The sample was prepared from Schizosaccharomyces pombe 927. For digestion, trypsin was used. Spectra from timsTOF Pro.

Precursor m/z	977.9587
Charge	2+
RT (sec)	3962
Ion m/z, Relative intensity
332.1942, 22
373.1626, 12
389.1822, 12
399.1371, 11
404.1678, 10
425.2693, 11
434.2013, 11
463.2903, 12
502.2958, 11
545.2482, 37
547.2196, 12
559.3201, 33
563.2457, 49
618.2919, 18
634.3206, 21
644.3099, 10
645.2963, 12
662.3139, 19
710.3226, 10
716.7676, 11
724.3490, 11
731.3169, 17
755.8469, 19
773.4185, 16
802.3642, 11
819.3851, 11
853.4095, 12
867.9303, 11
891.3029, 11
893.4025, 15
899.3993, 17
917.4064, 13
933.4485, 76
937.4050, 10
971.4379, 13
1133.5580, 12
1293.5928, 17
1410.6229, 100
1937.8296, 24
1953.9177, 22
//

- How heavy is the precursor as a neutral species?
  The expression (m/z − 1.00728) × 2 evaluates to 1953.903 Da.

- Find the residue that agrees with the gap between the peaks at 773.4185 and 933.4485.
  Peak-to-peak difference 160.0300; matches cysteine (C) with carbamidomethylation, residue mass 160.0306.

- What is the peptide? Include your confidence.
  GYVNEVC[Carbamidomethyl]TVC[Carbamidomethyl]DVGGIGQK [99%]

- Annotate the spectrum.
  332.1942 → y3
434.2013 → b4
502.2958 → y5
559.3201 → y6
563.2457 → b5
634.3206 → a6
644.3099 → b6-H2O
645.2963 → b6-NH3
662.3139 → b6
773.4185 → y8
933.4485 → y9
1133.5580 → y11
1293.5928 → y12

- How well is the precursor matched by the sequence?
  Compared with the calculated m/z (977.9535), the error amounts to +5.3 ppm.

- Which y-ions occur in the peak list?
  y3, y5, y6, y8, y9, y11 and y12.